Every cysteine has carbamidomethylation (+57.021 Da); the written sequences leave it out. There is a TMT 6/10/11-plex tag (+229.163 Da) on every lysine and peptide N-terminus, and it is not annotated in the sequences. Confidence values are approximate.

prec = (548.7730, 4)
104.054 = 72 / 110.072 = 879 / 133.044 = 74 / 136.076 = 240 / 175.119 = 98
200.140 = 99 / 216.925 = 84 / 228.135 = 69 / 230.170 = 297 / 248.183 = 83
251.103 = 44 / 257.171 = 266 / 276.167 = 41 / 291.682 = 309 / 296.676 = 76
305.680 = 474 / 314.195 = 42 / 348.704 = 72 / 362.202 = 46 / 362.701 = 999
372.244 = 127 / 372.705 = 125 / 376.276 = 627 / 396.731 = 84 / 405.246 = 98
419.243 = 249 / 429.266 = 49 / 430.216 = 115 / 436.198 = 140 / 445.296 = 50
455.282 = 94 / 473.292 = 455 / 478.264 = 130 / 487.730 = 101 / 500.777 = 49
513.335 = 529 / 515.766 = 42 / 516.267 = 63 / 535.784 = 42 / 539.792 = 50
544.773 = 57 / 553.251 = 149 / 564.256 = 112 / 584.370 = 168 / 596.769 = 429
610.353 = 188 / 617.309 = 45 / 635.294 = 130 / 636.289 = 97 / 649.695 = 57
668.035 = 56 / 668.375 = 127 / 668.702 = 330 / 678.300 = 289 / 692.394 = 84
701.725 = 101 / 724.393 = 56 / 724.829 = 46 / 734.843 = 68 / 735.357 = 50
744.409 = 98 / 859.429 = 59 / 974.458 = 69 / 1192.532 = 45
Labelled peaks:
376.276: y1
513.335: y2
257.171: y2²⁺
584.370: y3
744.409: y4
372.705: y4²⁺
859.429: y5
430.216: y5²⁺
974.458: y6
487.730: y6²⁺
553.251: y7²⁺
1192.532: y8
596.769: y8²⁺
678.300: y9²⁺
734.843: y10²⁺
372.244: b2
473.292: b3
610.353: b4
305.680: b4²⁺
724.393: b5
362.701: b5²⁺
419.243: b6²⁺
500.777: b7²⁺
455.282: b3-H2O
296.676: b4-H2O²⁺
445.296: a3
200.140: int. NL-CO
228.135: int. NL
251.103: int. YS
104.054: Imm-M
110.072: Imm-H
133.044: Imm-C(cam)
136.076: Imm-Y
230.170: intact tag
Suggested sequence: AATHNLYSMDDCAHK
Conf.: very high
Monoisotopic mass: 2191.0556 Da
Precursor error: +3.3 ppm
Matched intensity: 74%
Cleavages seen: 13 of 14
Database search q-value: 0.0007
Protein match: N-terminal kinase-like protein (Scyl1, Q5M9F8)
Position in protein: 492-506
Protein's organism: Rattus norvegicus
Observed mass: 2191.063 Da

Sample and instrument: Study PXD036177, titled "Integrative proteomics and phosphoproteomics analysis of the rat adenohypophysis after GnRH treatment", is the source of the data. The origin of the sample is Rattus norvegicus. Conditions of this sample: material: adenohypophysis; multiplexed conditions: negative control and GnRH (gonadorelin) treated. Peptides were produced with trypsin as the protease. Acquired on Q Exactive HF with HCD.